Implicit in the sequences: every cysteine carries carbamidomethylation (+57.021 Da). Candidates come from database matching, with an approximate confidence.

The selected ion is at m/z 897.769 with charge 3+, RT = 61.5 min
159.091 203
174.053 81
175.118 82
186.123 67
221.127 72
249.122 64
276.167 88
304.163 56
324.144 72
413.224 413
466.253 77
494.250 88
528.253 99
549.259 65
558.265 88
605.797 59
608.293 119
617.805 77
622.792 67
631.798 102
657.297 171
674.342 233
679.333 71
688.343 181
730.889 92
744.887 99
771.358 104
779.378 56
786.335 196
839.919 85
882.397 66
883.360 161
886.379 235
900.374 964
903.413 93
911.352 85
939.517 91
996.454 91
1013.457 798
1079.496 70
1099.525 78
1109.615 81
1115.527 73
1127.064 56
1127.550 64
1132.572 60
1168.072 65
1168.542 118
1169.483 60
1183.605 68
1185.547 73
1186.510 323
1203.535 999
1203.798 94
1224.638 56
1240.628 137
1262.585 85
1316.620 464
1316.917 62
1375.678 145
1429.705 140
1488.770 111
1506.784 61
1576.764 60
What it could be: {"GIWHNYDKTFLIW(+3.99)INEEDHTR": "probable"}
Modified residues: oxidation to kynurenine on W13
Elemental formula: C123H175N33O36
Intensity explained: 78%
Organism: Mus musculus
Identified fragments: [(175.118, "y1"), (276.167, "y2"), (413.224, "y3"), (528.253, "y4"), (657.297, "y5"), (786.335, "y6"), (900.374, "y7"), (1013.457, "y8"), (1203.535, "y9"), (1316.620, "y10"), (1429.705, "y11"), (1576.764, "y12"), (1099.525, "y17^2"), (1168.072, "y18^2"), (494.250, "b4"), (608.293, "b5"), (771.358, "b6"), (886.379, "b7"), (1115.527, "b9"), (558.265, "b9^2"), (1262.585, "b10"), (631.798, "b10^2"), (1375.678, "b11"), (688.343, "b11^2"), (1488.770, "b12"), (744.887, "b12^2"), (839.919, "b13^2"), (883.360, "y7-NH3"), (1186.510, "y9-NH3"), (996.454, "b8-H2O"), (549.259, "b9-H2O^2"), (622.792, "b10-H2O^2"), (679.333, "b11-H2O^2"), (466.253, "a4"), (221.127, "TF-CO internal"), (249.122, "TF internal"), (304.163, "IW(+3.99) internal"), (324.144, "WH internal"), (159.091, "imm W")]

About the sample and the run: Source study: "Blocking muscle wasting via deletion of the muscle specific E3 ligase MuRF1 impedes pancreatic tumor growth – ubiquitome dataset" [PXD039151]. The analysed material came from Mus musculus. The sample: material: tibialis anterior muscle (pooled); extract: diGly (K-ε-GG) ubiquitin remnant peptide enrichment. Protein cleavage by trypsin. Instrument: Orbitrap Fusion Lumos (fragmentation by HCD).